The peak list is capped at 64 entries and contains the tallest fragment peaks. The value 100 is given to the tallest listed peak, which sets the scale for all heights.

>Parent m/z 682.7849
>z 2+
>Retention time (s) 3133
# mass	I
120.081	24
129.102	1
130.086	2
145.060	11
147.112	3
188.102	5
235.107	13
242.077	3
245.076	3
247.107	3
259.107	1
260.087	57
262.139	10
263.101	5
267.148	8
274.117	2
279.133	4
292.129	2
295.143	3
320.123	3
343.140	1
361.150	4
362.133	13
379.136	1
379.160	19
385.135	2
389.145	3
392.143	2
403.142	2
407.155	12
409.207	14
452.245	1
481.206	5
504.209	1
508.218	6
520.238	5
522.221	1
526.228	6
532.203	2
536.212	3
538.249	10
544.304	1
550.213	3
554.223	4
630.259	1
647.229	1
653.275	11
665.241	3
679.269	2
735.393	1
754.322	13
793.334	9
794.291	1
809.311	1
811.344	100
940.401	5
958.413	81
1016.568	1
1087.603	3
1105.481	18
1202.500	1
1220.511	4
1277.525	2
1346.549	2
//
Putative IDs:
1. SGDFFGTDEFDK (prob. 99%)
Modifications: none | Calculated mass: 1363.5568 Da | Source protein: UPF0312 protein SAV2687 (SAV2687, Q99QV4) | Protein positions: 70-81 | Taxon: Staphylococcus aureus | Precursor neutral mass: 1363.555 Da | Order taken from the database: none
Assigned peaks: [(147.112, "y1"), (262.139, "y2"), (409.207, "y3"), (538.249, "y4"), (653.275, "y5"), (754.322, "y6"), (811.344, "y7"), (958.413, "y8"), (1105.481, "y9"), (1220.511, "y10"), (1277.525, "y11"), (145.060, "b2"), (260.087, "b3"), (407.155, "b4"), (554.223, "b5"), (129.102, "y1-H2O"), (130.086, "y1-NH3"), (520.238, "y4-H2O"), (793.334, "y7-H2O"), (940.401, "y8-H2O"), (1202.500, "y10-H2O"), (630.259, "y11-H2O^2"), (242.077, "b3-H2O"), (389.145, "b4-H2O"), (536.212, "b5-H2O"), (809.311, "b8-H2O"), (379.160, "a4"), (526.228, "a5"), (235.107, "DF-CO internal"), (245.076, "DE internal"), (263.101, "DF internal"), (267.148, "FF-CO internal"), (295.143, "FF internal"), (320.123, "GDF internal"), (392.143, "DEF internal"), (403.142, "GTDE internal"), (120.081, "Imm-F")]

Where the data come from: The sample was obtained from Staphylococcus aureus. Conditions of this sample: extract: insoluble protein fraction, trypsin digest. The digestion used trypsin. What were the spectra measured on? Q Exactive.